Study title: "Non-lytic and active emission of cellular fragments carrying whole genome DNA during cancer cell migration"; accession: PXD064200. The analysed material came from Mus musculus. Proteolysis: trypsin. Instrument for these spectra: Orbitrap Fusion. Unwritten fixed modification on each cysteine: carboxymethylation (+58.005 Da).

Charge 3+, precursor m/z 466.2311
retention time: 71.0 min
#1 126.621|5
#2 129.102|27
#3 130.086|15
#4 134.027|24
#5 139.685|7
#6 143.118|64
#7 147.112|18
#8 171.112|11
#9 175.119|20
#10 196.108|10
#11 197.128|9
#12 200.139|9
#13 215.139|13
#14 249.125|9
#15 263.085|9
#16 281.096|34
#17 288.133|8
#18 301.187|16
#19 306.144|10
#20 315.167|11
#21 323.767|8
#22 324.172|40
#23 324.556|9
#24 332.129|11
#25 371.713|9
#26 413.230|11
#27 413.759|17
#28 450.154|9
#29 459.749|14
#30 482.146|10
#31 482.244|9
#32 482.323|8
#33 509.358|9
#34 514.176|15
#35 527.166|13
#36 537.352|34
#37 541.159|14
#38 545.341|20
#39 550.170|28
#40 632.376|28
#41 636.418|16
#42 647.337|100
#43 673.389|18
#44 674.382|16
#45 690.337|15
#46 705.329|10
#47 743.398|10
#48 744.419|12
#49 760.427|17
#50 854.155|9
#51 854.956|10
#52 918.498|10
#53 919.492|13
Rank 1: GLCFGTIPHTHR [0.99]
Modifications: only the fixed ones; Calculated monoisotopic mass: 1395.6718 Da; Mass error: -0.2 ppm; Share of listed intensity explained: 38%; Bonds covered: 7 of 11; From protein: DNA segment, Chr 17, human D6S56E 5 (D17H6S56E-5, A0ABJ3HKP8); Location: 381-392
Fragment assignments: 175.119 -> y1+; 413.230 -> y3+; 647.337 -> y5+; 324.172 -> y5++; 760.427 -> y6+; 918.498 -> y8+; 459.749 -> y8++; 171.112 -> b2+; 332.129 -> b3+; 315.167 -> y5-H2O++; 743.398 -> y6-NH3+; 371.713 -> y6-H2O++; 143.118 -> a2+; 288.133 -> int(FGT-H2O); 306.144 -> int(FGT)